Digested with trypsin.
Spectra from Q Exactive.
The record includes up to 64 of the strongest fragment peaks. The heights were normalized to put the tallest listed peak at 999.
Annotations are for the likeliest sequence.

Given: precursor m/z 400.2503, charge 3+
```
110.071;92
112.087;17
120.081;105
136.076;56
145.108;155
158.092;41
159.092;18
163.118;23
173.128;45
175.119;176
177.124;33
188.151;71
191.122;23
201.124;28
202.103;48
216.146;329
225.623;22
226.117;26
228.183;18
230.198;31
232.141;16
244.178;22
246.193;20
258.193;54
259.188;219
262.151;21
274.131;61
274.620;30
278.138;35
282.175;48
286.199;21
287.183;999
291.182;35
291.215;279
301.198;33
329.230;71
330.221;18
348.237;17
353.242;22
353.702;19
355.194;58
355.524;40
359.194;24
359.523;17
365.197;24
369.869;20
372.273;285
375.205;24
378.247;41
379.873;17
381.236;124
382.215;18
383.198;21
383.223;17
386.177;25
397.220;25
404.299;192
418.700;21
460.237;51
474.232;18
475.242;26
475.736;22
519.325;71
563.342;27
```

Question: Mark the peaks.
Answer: 110.071 = imm(H), 145.108 = tag ion, 191.122 = b2++, 244.178 = b1+, 282.175 = b4-H2O++, 291.182 = b4++, 291.215 = y1+, 353.242 = a2+, 381.236 = b2+, 404.299 = y2+, 519.325 = y3+, 563.342 = b4-H2O+

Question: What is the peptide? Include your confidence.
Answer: [iTRAQ4plex]-VHVTVDLK[iTRAQ4plex]
Certainty: firm

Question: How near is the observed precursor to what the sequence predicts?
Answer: Using the theoretical m/z of 400.2514, one obtains an error of -2.9 ppm.

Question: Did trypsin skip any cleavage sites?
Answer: There are none.